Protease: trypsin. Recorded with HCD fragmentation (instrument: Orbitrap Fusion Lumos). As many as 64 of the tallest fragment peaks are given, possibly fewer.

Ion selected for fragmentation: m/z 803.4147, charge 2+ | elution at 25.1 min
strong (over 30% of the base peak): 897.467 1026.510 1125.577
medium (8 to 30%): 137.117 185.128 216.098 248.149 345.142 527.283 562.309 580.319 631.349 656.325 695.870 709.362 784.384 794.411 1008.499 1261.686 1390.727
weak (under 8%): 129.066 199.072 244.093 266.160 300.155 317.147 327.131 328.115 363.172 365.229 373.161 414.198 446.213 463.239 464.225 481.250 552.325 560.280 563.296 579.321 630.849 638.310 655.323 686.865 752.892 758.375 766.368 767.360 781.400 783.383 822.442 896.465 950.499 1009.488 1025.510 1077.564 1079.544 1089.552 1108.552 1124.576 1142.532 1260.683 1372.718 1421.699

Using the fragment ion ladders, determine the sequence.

Taking the precursor at m/z 803.4147 with its charge of 2+, we get a neutral mass of 1604.815 Da.

We read the y series from the C-terminus, starting from water plus a proton (19.018):
y1 185.128: +166.110 = R(+10.01)
y2 300.155: +115.027 = D
y3 414.198: +114.043 = N
y4 527.283: +113.085 = L/I
y5 656.325: +129.042 = E
y6 784.384: +128.059 = Q
y7 897.467: +113.083 = L/I
y8 1026.510: +129.043 = E
y9 1125.577: +99.067 = V
y10 1261.686: +136.109 = K(+8.01)
y11 1390.727: +129.041 = E
From the last y ion to the whole peptide (MH+): 215.10 = a gap that fits N + T, or Q + S (order open)

Take a proton (1.007) as the start and read the b series from the N-terminus:
b2 216.098: +215.091 = a gap that fits N + T, or Q + S (order open)
b3 345.142: +129.044 = E
b4 481.250: +136.108 = K(+8.01)
b5 580.319: +99.069 = V
b6 709.362: +129.043 = E
b7 822.442: +113.080 = L/I
b8 950.499: +128.057 = Q
b9 1079.544: +129.045 = E
b(n) 1421.699: +342.155 = a stretch that the mass alone does not identify
Subtract the last b ion from the whole peptide (MH+, less water): 166.11 = R(+10.01)

Sequence with mass gaps: (215.091 Da)EK[Label:13C(6)15N(2)]VELQELNDR[Label:13C(6)15N(4)]. L is written for L/I.

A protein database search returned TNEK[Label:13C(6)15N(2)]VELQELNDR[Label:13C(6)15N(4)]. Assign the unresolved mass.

TN weighs 215.091, for the gap of 215.091.
Calculated mass 1604.812 Da; observed 1604.815 Da.

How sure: confident, 99%
Fragment assignments:
* 185.13 = y1
* 199.07 = b2-NH3
* 216.10 = b2
* 244.09 = internal NE
* 248.15 = internal EK[Label:13C(6)15N(2)]-H2O
* 266.16 = internal EK[Label:13C(6)15N(2)]
* 300.16 = y2
* 317.15 = a3
* 327.13 = b3-H2O
* 328.12 = b3-NH3
* 345.14 = b3
* 365.23 = internal EK[Label:13C(6)15N(2)]V
* 414.20 = y3
* 463.24 = b4-H2O
* 464.23 = b4-NH3
* 481.25 = b4
* 527.28 = y4
* 552.33 = a5
* 562.31 = b5-H2O
* 563.30 = y9^2
* 580.32 = b5
* 631.35 = y10^2
* 638.31 = y5-H2O
* 656.33 = y5
* 686.87 = y11-H2O^2
* 695.87 = y11^2
* 709.36 = b6
* 752.89 = y12^2
* 766.37 = y6-H2O
* 767.36 = y6-NH3
* 784.38 = y6
* 794.41 = prec-H2O^2
* 822.44 = b7
* 897.47 = y7
* 950.50 = b8
* 1008.50 = y8-H2O
* 1009.49 = y8-NH3
* 1026.51 = y8
* 1079.54 = b9
* 1108.55 = y9-NH3
* 1125.58 = y9
* 1261.69 = y10
* 1372.72 = y11-H2O
* 1390.73 = y11
* 1421.70 = b12